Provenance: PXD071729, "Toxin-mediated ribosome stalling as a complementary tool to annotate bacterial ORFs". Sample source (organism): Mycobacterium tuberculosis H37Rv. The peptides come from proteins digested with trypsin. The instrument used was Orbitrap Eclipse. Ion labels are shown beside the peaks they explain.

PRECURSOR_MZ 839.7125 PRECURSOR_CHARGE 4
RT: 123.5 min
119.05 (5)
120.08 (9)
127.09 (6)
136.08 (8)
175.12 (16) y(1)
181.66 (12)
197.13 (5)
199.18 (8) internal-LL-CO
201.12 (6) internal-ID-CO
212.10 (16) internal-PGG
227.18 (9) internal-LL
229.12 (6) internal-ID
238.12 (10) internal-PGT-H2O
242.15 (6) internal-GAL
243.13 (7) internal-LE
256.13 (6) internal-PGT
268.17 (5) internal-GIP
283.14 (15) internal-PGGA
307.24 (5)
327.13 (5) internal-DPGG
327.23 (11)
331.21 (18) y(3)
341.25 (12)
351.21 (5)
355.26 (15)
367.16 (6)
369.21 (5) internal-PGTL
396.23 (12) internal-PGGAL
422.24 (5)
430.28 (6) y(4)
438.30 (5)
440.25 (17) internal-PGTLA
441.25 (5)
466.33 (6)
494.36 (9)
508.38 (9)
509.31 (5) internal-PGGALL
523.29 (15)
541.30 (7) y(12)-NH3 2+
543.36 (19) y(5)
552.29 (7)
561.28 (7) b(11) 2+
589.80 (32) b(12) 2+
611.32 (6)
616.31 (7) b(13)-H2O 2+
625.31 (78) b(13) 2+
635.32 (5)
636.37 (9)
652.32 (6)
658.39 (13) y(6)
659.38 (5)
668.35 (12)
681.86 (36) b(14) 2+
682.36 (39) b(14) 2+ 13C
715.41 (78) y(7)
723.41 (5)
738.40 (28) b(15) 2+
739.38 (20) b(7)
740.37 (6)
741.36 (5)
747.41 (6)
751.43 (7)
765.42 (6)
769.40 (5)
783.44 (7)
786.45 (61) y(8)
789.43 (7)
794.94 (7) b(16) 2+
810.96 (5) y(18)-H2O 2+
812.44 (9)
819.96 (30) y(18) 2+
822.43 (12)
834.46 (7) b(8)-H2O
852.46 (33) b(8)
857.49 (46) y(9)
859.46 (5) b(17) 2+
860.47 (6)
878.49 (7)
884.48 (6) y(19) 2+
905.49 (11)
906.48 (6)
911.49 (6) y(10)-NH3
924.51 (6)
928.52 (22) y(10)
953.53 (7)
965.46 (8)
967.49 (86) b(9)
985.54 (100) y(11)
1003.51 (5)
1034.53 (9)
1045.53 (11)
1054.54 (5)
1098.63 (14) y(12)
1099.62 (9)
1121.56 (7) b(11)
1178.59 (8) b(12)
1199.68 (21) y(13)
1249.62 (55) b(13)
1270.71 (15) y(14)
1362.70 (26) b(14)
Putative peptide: RGIPDEAIDPGGALLLEPGTLATLGAAAGDLVGVR
Confidence: confident, 99%
Mods: none
Elemental formula: C147H247N41O48
Calculated mass: 3354.8147 Da
Mass error: +1.8 ppm
Observed mass: 3354.821 Da